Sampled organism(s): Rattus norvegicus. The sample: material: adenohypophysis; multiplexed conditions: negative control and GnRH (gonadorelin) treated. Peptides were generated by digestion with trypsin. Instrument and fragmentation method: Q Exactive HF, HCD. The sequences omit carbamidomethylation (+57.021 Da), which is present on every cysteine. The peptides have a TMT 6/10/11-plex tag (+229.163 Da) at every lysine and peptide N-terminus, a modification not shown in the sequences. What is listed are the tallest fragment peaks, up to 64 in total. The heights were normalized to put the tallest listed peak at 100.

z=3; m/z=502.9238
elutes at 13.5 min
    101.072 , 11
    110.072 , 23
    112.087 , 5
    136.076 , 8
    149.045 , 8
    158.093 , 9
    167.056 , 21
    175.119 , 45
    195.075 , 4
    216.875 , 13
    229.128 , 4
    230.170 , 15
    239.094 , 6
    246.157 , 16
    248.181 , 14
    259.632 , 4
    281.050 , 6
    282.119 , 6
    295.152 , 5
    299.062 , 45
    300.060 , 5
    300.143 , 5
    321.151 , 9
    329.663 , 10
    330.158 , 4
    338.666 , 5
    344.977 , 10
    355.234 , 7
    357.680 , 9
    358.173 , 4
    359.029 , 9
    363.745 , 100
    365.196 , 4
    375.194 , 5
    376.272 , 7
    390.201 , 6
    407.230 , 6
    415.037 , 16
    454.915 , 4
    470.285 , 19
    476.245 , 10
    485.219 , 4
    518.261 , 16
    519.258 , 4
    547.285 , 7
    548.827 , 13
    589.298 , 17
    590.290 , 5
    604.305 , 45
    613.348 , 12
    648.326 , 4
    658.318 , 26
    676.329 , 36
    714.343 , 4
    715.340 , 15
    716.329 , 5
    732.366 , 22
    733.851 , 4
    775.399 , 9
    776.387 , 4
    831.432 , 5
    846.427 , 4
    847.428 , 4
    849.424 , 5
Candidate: CQASVQGATEAR
Estimated confidence: 99%
PTMs: only the fixed ones | Calculated monoisotopic mass: 1505.7459 Da | Explained intensity: 42% | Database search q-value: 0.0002 | Protein: Protein O-linked-mannose beta-1,4-N-acetylglucosaminyltransferase 2 (Pomgnt2, Q5NDF0) | Position in protein: 490-501 | Stretches of unproven order: T9-E10
Marked peaks: 101.072 = imm Q; 112.087 = imm R-NH3; 158.093 = y1-NH3+; 175.119 = y1+; 229.128 = y2-NH3+; 230.170 = intact tag; 246.157 = y2+; 357.680 = y7-H2O++; 358.173 = y3-NH3+; 390.201 = b1+; 476.245 = y4+; 518.261 = b2+; 547.285 = y5+; 589.298 = b3+; 604.305 = y6+; 658.318 = b4-H2O+; 676.329 = b4+; 715.340 = y7-NH3+; 732.366 = y7+; 775.399 = b5+; 831.432 = y8+